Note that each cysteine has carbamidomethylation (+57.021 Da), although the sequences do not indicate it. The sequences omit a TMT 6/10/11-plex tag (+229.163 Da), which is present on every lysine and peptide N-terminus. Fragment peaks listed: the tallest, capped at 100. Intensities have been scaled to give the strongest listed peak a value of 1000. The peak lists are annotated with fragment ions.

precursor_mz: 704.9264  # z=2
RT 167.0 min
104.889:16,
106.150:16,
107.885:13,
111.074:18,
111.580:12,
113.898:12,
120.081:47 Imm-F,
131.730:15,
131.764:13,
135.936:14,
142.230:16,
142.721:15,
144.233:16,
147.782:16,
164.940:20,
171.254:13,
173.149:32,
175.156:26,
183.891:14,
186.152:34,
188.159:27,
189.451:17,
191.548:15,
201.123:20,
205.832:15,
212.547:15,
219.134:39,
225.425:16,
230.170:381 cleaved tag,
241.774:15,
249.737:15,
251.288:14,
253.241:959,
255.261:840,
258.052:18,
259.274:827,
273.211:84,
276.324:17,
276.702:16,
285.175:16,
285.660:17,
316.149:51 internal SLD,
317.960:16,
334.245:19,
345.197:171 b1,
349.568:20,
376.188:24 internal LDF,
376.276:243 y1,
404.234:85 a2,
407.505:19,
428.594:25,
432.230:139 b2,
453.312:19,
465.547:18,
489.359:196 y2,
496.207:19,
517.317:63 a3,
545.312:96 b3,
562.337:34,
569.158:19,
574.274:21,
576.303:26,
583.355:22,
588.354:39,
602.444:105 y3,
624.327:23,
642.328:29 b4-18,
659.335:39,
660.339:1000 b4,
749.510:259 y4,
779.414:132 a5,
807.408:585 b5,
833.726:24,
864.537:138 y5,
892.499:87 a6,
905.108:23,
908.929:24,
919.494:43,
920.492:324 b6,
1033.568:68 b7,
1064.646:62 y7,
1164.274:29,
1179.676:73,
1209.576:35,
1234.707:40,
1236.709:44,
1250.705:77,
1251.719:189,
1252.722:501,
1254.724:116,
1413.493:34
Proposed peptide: DSLDFILK [very strong, 99%]
Chemical formula: C60[13C]8H111N11[15N]2O18; Monoisotopic mass: 1407.8379 Da; Error: +0.2 ppm; Intensity explained: 46%; Bonds covered: 7 of 7; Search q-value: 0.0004; Protein: Uncharacterized protein (MGAL_10B084806, A0A8B6GUZ7); Species: Mytilus galloprovincialis; Neutral mass: 1407.838 Da

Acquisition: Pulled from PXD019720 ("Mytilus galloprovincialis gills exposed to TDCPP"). The origin of the sample is Mytilus galloprovincialis. Sample conditions: run type: fraction series; material: gills; mixed conditions: control, solvent control (acetone) and TDCPP 10 µg/L at 7 and 28 days; extract: high pH reversed-phase peptide fraction; fraction: fraction 5. The protease used was trypsin. Note that the instrument was LTQ Orbitrap Elite.